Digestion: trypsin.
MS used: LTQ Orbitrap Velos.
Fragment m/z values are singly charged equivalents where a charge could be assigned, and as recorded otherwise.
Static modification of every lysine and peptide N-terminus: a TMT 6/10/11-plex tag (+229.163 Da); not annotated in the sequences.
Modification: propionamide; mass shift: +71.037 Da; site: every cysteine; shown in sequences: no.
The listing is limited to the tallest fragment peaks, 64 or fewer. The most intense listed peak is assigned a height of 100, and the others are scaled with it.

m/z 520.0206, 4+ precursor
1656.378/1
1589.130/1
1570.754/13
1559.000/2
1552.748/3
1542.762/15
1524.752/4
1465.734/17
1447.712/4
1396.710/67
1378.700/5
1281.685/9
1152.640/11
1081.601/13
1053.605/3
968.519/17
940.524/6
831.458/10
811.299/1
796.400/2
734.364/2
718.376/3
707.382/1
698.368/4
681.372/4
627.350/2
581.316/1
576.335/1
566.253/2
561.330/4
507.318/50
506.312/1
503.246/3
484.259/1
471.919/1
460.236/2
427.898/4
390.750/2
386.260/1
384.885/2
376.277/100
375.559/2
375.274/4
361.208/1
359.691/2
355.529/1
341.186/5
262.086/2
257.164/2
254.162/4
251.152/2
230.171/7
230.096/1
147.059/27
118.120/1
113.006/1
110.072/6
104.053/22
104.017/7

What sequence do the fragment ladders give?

A neutral mass of 2076.053 Da follows from the precursor at m/z 520.0206 with charge 4+.

We read the y series from the C-terminus, starting from water plus a proton (19.018):
y1 376.277: +357.259 = K(+229.16)
y2 507.318: +131.041 = M
y4 796.400: +289.082 = possibly C(+71.04) + D (order not shown)
The gap from the last y ion to the whole peptide (MH+) is 1280.66, which corresponds to residues not identified by this step

Beginning at a proton (1.007), read the b ions from the N-terminus:
b 581.316: +580.309 = residues not identified by this step
b 718.376: +137.060 = H
b 831.458: +113.082 = L/I
b 968.519: +137.061 = H
b 1081.601: +113.082 = L/I
b 1152.640: +71.039 = A
b 1281.685: +129.045 = E
b 1396.710: +115.025 = D
b 1570.754: +174.044 = C(+71.04)
From: last b ion; to: whole peptide (MH+ - H2O); difference: 488.30 = possibly K(+229.16) + M (order not shown)

These steps get as far as <580.309>HLHLAEDCMK, leaving the gaps open. Any L could be I.

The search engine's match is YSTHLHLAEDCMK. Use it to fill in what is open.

580.309 = [+229.1629]-YST (calculated 580.306)
Whole peptide: calculated 2076.054 Da, measured 2076.053.

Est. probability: 99%
Peaks accounted for:
immonium M	104.053
immonium H	110.072
whole tag	230.171
HL internal	251.152
y2 2+	254.162
y3 2+	341.186
b4 2+	359.691
b7 3+	361.208
y1	376.277
b8 3+	384.885
b9 3+	427.898
y2	507.318
b3	581.316
b4	718.376
y4	796.400
b5	831.458
a6	940.524
b6	968.519
a7	1053.605
b7	1081.601
b8	1152.640
b9	1281.685
b10-H2O	1378.700
b10	1396.710
a11	1542.762
b11-H2O	1552.748
b11	1570.754